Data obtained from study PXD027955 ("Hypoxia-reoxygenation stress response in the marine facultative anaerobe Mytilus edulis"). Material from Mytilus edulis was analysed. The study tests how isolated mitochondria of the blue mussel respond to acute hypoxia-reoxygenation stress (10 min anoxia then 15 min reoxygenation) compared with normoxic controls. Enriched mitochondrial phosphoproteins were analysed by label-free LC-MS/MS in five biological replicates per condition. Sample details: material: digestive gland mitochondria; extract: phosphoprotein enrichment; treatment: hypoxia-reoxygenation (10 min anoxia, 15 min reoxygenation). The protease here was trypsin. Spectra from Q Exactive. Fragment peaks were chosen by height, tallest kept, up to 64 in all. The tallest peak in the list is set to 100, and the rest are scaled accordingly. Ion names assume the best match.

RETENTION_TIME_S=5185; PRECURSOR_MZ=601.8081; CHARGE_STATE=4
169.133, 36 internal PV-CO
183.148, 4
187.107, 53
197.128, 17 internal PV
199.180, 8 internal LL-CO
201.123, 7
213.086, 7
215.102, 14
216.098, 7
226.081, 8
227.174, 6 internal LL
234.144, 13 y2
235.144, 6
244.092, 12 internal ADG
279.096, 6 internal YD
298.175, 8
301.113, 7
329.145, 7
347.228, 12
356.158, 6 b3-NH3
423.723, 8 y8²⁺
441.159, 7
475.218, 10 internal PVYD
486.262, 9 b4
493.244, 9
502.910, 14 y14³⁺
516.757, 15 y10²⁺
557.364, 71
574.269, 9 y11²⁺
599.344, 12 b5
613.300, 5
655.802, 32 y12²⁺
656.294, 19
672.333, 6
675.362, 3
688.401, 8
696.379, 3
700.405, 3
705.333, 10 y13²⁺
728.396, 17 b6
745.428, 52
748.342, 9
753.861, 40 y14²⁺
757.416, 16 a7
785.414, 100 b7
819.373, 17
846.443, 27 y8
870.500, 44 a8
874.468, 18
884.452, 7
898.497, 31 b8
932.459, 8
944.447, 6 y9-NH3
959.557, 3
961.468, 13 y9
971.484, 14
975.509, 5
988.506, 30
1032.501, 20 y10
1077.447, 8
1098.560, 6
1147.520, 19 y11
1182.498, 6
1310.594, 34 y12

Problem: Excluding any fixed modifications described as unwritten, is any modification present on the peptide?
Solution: None to report.

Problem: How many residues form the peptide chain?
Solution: 22 residues in total.

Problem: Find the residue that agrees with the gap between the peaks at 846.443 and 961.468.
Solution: The step is 115.025; aspartate (D) has residue mass 115.027 and matches it.

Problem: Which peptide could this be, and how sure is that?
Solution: SRELLEGIPVYDADGNRVGESK (0.99)

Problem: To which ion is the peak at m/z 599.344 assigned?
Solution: The identity of the m/z 599.344 peak is b5: the first 5 residues (SRELL), charge 1+.

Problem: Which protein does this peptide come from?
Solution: Sidoreflexin (MEDL_59934, A0A8S3UQR7), residues 185 to 206.

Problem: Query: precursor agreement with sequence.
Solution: With a calculated m/z of 601.8080, the error comes to +0.1 ppm.